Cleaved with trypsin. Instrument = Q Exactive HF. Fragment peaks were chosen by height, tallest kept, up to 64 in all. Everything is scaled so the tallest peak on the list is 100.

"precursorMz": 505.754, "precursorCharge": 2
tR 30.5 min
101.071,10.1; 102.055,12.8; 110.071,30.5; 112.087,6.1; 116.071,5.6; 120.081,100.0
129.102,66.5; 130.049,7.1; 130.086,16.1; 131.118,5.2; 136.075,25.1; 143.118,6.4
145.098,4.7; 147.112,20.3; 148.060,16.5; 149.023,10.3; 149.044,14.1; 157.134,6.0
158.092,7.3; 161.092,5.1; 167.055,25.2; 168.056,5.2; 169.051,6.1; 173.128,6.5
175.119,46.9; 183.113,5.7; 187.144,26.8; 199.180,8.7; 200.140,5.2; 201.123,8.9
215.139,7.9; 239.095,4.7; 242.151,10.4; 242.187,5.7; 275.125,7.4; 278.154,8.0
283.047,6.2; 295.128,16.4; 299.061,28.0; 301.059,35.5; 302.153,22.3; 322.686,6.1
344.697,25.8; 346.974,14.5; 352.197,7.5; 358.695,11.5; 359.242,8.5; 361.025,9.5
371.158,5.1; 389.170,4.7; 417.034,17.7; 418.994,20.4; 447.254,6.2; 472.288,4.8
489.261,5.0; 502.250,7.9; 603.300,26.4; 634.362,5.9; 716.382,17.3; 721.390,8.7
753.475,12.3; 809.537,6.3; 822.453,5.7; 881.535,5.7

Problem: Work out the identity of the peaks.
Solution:
148.060 → y1
295.128 → y2
215.139 → b2
352.197 → b3
489.261 → b4
603.300 → b5
302.153 → b5++
716.382 → b6
358.695 → b6++
130.049 → y1-H2O
187.144 → a2
389.170 → int. HHN
502.250 → int. LHHN
102.055 → imm(E)
110.071 → imm(H)
120.081 → imm(F)

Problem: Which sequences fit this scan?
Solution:
1. TLHHNLFE [0.99]